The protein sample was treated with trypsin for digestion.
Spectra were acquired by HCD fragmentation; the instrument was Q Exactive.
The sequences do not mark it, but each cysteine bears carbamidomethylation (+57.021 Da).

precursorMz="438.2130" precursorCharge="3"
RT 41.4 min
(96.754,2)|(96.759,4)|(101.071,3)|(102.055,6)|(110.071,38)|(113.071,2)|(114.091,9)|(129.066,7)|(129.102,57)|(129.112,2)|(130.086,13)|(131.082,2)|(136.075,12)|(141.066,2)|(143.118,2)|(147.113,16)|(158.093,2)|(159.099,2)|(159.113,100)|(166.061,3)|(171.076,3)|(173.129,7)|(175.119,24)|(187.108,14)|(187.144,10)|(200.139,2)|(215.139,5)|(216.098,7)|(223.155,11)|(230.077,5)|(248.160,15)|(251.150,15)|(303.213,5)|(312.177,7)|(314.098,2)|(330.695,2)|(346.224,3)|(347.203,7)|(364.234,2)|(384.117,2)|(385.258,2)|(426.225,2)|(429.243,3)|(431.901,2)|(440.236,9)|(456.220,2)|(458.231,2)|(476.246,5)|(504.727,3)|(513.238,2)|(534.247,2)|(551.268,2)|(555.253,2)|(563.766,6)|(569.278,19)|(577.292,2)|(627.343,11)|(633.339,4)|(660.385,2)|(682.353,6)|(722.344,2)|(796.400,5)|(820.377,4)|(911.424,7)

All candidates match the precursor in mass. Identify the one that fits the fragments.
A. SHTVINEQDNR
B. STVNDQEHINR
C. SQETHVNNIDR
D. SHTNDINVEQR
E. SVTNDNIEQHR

E (SVTNDNIEQHR). Matched b and y fragment ions: 1 for A, 5 for B, 2 for C, 1 for D and 11 for E.

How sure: near certain
What each peak is:
- 159.11: a2+
- 110.07: imm(H)
- 175.12: y1+
- 569.28: y4+
- 187.11: b2+
- 440.24: y3+
- 911.42: y7+
- 216.10: int TN
- 312.18: y2+
- 102.06: imm(E)
- 563.77: y9++
- 682.35: y5+
- 796.40: y6+
- 230.08: int ND
- 504.73: y8-NH3++
- 101.07: imm(Q)
- 158.09: y1-NH3+
- 551.27: y4-H2O+
- 555.25: y9-NH3++
- 456.22: y7++
- 129.11: imm(R)
- 513.24: y8++